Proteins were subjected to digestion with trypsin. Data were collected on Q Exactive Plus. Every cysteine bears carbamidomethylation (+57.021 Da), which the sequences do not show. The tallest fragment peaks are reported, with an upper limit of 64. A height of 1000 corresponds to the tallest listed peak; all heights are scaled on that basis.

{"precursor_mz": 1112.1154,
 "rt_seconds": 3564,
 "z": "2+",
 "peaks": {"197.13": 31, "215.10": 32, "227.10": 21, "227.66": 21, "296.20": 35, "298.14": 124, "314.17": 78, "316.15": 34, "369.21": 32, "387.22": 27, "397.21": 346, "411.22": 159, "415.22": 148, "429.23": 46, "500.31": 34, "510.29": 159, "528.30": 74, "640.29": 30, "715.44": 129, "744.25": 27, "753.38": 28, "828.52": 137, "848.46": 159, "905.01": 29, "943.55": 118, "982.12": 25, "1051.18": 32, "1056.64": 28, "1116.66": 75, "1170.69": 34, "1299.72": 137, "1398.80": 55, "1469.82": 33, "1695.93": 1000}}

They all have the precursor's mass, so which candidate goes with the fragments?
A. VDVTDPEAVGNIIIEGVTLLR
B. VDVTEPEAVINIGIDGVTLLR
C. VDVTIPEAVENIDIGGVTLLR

Pick C, VDVTIPEAVENIDIGGVTLLR.

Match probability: 0.99
Ion assignments: 715.44 (y7); 828.52 (y8); 943.55 (y9); 1056.64 (y10); 1170.69 (y11); 1299.72 (y12); 1398.80 (y13); 1469.82 (y14); 1695.93 (y16); 848.46 (y16^2); 905.01 (y17^2); 215.10 (b2); 314.17 (b3); 415.22 (b4); 528.30 (b5); 397.21 (b4-H2O); 510.29 (b5-H2O); 387.22 (a4); 500.31 (a5); 227.10 (internal-PE); 298.14 (internal-PEA); 316.15 (internal-DVT); 411.22 (internal-IPEA); 429.23 (internal-DVTI); 640.29 (internal-PEAVEN)